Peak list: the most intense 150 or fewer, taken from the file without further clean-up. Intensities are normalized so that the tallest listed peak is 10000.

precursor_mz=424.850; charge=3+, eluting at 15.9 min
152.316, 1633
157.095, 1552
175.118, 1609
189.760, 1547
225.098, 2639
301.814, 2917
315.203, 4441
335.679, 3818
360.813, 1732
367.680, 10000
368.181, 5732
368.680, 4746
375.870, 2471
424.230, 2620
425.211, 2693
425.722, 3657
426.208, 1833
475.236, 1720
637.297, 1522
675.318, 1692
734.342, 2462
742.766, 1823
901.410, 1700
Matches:
1. M[+15.9949]SHPEEAC[+57.0215]PAK, 90%
Calculated monoisotopic mass: 1271.5275 Da
Bond coverage: 4 of 10
Species: Aquifex aeolicus
Observed mass: 1271.528 Da
Ion assignments: 315.203 [y3]; 475.236 [y4]; 675.318 [y6]; 901.410 [y8]

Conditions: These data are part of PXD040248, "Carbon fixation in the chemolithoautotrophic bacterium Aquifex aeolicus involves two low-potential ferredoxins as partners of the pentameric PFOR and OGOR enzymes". Sample source (organism): Aquifex aeolicus. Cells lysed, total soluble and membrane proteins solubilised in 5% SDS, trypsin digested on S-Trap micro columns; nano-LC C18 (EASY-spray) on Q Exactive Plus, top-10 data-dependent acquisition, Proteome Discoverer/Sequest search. The peptides result from digestion with trypsin. Ion dissociation was performed by HCD.